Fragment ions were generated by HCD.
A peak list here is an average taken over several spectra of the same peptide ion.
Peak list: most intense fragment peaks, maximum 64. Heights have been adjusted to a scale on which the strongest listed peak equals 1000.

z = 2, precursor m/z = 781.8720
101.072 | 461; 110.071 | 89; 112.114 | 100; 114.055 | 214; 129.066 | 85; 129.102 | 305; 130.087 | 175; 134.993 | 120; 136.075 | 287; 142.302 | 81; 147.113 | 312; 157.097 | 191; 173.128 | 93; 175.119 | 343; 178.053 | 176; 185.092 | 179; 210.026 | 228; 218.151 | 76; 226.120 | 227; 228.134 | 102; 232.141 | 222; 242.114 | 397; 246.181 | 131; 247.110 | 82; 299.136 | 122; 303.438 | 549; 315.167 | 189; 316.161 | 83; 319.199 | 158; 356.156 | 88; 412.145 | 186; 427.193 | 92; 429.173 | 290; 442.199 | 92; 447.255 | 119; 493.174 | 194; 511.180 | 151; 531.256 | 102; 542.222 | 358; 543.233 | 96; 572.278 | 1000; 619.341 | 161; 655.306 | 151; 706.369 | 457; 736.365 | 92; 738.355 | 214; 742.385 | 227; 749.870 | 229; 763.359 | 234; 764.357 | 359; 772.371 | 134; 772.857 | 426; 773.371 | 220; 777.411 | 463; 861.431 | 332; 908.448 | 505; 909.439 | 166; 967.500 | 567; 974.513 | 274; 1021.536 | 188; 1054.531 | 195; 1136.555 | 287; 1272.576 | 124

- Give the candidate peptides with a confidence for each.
  SPQEM(+15.99)IDEAVQTAK (99%)

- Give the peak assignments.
  147.113 y1
218.151 y2
319.199 y3
447.255 y4
861.431 y8
974.513 y9
738.355 y13++
185.092 b2
442.199 b4
129.102 y1-H2O
130.087 y1-NH3
157.097 a2
749.870 precursor-CH4SO++
772.857 precursor-H2O++
101.072 imm Q
773.371 precursor-H2O++ isotope

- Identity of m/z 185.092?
  Ion b2 is the peak at m/z 185.092: the first 2 residues (SP), charge 1+.

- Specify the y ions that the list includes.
  y1, y2, y3, y4, y8, y9 and y13.

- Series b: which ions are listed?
  b2 and b4.